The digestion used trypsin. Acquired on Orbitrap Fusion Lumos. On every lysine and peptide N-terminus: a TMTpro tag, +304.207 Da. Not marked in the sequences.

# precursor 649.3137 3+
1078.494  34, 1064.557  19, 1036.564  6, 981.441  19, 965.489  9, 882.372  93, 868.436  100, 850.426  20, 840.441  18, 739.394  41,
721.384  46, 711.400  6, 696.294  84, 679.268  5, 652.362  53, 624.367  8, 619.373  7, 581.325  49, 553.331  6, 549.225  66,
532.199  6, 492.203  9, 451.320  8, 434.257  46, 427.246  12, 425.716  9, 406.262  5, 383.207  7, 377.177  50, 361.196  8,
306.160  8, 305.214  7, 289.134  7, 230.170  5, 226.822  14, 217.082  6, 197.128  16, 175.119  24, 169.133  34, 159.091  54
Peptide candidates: {"EFASEPVWFGDSDR": "confident"}
Modified residues: only the fixed ones
Share of listed intensity explained: 92%
Bonds covered: 12 of 13
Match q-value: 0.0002
Observed mass: 1944.919 Da
Order not fixed by the main ion series: S12-D13
Ion assignments: imm W 159.091, internal PV-CO 169.133, y1 175.119, internal PV 197.128, internal SE 217.082, intact tag 305.214, y3 377.177, internal PVW 383.207, a1 406.262, b1 434.257, y4 492.203, y5-NH3 532.199, y5 549.225, a2 553.331, b2 581.325, a3 624.367, b3 652.362, y6-NH3 679.268, y6 696.294, a4 711.400, b4-H2O 721.384, b4 739.394, a5 840.441, b5-H2O 850.426, b5 868.436, y7 882.372, b6 965.489, y8 981.441, a7 1036.564, b7 1064.557, y9 1078.494